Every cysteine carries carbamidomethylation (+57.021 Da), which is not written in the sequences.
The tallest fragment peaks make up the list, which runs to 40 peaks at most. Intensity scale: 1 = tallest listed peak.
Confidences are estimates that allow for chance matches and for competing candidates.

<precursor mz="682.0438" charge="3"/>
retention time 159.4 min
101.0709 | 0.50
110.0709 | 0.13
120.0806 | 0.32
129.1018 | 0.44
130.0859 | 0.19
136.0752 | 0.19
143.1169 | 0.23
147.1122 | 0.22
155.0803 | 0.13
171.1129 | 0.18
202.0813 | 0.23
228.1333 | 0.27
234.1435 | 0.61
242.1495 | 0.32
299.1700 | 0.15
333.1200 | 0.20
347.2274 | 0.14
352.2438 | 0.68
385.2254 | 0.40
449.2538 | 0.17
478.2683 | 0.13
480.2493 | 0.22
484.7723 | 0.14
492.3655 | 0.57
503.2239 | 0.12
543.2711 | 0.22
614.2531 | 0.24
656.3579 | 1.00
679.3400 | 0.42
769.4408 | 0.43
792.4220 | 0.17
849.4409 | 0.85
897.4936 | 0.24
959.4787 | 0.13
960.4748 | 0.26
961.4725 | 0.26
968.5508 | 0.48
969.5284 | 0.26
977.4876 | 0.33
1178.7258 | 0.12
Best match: KADEVLLQAVQGISNMISK (99%)
Mods: none | Molecular formula: C88H154N24O29S | Theoretical neutral mass: 2043.1034 Da | Bonds covered: 12 of 18 | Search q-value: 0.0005 | Observed mass: 2043.110 Da | Order not fixed by the main ion series: K1-V5, V10-Q11, S14-N15
Marked peaks:
* 147.1122 = y1
* 234.1435 = y2
* 347.2274 = y3
* 478.2683 = y4
* 679.3400 = y6
* 792.4220 = y7
* 849.4409 = y8
* 543.2711 = b5
* 656.3579 = b6
* 769.4408 = b7
* 385.2254 = b7++
* 897.4936 = b8
* 449.2538 = b8++
* 484.7723 = b9++
* 129.1018 = y1-H2O
* 130.0859 = y1-NH3
* 960.4748 = y9-NH3
* 480.2493 = y9-H2O++
* 143.1169 = int AV-CO
* 171.1129 = int AV
* 202.0813 = int SN
* 228.1333 = int VQ
* 242.1495 = int LQ
* 299.1700 = int QAV
* 333.1200 = int SNM
* 101.0709 = Imm-Q
* 961.4725 = y9-NH3 13C

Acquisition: Cleaved with trypsin. Which instrument and fragmentation? Q Exactive and HCD.